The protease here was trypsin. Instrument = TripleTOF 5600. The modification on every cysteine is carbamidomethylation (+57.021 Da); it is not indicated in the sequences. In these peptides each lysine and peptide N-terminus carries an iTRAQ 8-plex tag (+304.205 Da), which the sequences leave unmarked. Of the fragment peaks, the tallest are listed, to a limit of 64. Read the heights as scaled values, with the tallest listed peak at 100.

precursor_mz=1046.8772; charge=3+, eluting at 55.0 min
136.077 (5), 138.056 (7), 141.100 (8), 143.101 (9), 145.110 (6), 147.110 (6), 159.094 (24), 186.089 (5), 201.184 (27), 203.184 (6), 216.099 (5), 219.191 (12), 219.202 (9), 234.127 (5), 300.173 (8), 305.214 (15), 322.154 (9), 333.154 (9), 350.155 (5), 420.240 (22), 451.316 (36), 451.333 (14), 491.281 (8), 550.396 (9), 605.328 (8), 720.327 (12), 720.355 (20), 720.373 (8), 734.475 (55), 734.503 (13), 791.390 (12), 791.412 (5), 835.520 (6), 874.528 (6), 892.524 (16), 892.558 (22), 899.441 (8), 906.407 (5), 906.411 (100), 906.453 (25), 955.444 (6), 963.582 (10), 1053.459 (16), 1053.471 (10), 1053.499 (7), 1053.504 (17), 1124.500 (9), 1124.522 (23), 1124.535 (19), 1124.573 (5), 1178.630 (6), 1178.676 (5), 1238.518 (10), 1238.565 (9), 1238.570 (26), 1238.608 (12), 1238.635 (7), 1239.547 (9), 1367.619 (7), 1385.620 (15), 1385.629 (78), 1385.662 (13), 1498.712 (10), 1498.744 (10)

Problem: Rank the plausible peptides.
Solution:
#1 DANDADFANFLLWYSQAGTPSVK 99%

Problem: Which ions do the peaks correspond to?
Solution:
906.411,b6
1385.629,b10
734.475,y4
451.316,y1
159.094,immonium W
1124.522,b8
420.240,b1
720.355,b4
892.524,y6
305.214,intact tag
791.390,b5
1053.471,b7
963.582,y7
1498.712,b11
333.154,FAN internal
1238.565,b9
550.396,y2
300.173,LW internal
491.281,b2
605.328,b3
1367.619,b10-H2O
874.528,y6-H2O
835.520,y5
1178.676,y9
186.089,AN internal
136.077,immonium Y
216.099,SQ internal

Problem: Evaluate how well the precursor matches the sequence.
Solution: The error is +5.7 ppm relative to the theoretical m/z of 1046.8713.